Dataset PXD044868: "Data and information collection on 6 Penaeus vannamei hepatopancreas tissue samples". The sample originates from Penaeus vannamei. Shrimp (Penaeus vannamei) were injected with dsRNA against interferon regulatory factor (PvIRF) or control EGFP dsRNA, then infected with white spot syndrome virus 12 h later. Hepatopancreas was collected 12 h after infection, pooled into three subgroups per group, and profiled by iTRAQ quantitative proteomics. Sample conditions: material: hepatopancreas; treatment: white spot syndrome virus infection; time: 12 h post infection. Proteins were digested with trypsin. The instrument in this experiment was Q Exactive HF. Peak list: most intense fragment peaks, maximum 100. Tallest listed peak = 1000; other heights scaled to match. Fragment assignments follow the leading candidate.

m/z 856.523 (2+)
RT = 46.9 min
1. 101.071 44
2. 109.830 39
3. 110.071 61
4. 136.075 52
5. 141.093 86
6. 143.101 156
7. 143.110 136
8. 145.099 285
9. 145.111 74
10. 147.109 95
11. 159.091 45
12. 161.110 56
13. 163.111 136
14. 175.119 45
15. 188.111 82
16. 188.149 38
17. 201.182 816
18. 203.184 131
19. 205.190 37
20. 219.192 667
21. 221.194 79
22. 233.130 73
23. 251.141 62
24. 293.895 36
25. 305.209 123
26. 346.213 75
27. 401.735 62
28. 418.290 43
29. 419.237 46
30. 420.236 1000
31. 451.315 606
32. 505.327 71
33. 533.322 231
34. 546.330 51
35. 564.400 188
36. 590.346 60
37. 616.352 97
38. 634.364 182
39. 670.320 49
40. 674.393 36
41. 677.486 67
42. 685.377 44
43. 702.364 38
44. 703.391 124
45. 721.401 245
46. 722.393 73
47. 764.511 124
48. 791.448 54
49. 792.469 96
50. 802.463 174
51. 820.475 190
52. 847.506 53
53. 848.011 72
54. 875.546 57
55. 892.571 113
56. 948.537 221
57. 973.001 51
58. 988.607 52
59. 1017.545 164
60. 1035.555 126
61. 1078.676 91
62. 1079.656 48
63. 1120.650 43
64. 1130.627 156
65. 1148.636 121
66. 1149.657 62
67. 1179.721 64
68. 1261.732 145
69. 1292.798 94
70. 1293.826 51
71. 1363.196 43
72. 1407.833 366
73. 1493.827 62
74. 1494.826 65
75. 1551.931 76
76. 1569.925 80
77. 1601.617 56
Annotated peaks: 101.071 is immonium Q, 305.209 is cleaved tag, 420.236 is b1, 451.315 is y1, 505.327 is a2, 533.322 is b2, 564.400 is y2, 616.352 is b3-H2O, 634.364 is b3, 677.486 is y3, 703.391 is b4-H2O, 721.401 is b4, 764.511 is y4, 792.469 is a5, 802.463 is b5-H2O, 820.475 is b5, 847.506 is precursor-H2O²⁺, 848.011 is precursor-NH3²⁺, 875.546 is y5-NH3, 892.571 is y5, 948.537 is b6, 1017.545 is b7-H2O, 1035.555 is b7, 1078.676 is y7, 1120.650 is a8, 1130.627 is b8-H2O, 1148.636 is b8, 1179.721 is y8, 1261.732 is b9, 1292.798 is y9
Best candidate: [+304.2054]-DLTSVQSLLK[+304.2054]
Match confidence: 0.99
Modified residues: an iTRAQ 8-plex tag on the N-terminus and an iTRAQ 8-plex tag on K10
Molecular formula: C62[13C]14H134N18[15N]2O23
Matched intensity: 51%
Backbone bonds with an ion: 9 of 9
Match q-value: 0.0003